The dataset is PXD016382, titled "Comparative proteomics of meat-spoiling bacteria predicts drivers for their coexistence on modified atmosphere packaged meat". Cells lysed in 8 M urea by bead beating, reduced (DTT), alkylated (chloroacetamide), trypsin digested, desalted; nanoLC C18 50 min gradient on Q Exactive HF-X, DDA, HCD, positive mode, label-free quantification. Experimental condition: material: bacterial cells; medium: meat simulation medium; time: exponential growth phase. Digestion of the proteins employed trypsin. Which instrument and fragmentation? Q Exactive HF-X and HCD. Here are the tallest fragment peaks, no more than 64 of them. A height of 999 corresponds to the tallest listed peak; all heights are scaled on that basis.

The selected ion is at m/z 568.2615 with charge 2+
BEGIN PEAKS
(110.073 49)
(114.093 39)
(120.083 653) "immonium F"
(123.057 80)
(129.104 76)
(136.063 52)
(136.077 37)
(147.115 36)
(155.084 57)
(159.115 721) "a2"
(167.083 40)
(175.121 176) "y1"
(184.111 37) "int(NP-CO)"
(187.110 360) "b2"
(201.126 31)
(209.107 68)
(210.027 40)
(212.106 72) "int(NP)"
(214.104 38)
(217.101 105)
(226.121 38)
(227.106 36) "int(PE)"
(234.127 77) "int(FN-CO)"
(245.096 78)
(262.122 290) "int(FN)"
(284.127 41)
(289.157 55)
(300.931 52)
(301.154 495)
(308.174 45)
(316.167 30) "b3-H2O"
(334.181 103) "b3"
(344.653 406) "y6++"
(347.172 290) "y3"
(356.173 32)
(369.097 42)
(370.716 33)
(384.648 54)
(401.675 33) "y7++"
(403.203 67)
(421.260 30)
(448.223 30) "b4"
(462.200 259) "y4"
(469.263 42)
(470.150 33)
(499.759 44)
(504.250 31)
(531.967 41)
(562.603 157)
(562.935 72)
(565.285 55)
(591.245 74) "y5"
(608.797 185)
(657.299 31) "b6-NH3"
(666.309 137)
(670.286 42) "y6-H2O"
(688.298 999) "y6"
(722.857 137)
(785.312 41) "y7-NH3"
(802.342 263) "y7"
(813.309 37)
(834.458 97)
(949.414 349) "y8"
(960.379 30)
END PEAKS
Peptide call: SVFNPEN[Deamidated]GDR
Assignment confidence: 99%
Not ruled out: nothing close
Modified residues: deamidation on N7 | Chemical formula: C47H70N14O19 | Precursor error: +12.6 ppm | Explained intensity: 65% | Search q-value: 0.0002 | Residues the ladder does not order: S1-V2, G8-D9